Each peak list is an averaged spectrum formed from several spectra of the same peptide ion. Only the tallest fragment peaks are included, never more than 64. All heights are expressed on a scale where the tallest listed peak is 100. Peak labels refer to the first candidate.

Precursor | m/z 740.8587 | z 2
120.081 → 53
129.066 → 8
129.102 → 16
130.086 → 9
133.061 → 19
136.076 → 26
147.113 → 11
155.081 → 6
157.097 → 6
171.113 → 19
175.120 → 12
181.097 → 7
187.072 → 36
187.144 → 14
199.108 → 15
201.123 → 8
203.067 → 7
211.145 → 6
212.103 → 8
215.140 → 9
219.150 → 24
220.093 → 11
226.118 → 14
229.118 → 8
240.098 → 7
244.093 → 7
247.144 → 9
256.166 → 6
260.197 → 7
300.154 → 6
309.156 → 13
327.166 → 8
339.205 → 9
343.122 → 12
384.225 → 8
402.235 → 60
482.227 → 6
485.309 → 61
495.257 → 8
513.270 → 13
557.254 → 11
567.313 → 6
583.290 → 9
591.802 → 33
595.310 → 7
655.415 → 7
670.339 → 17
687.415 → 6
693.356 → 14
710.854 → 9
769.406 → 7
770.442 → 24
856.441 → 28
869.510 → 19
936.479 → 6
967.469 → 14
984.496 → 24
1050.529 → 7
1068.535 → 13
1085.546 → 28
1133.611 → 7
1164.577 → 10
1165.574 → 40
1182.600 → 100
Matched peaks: y4 at 402.235 | Imm-Y at 136.076 | y1-H2O at 129.102 | y6 at 693.356 | y5-NH3 at 513.270 | y1 at 147.113 | y1-NH3 at 130.086 | y4-H2O at 384.225 | b2-NH3 at 240.098
Proposed peptide: QQTGMEIYQPGTK - very likely
PTMs: none
Formula: C63H101N17O22S
Protein match: NAD-dependent dihydropyrimidine dehydrogenase subunit PreT (preT, P76440)
Protein positions: 110-122

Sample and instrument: Species of origin: Escherichia coli. Precursor fragmentation: HCD.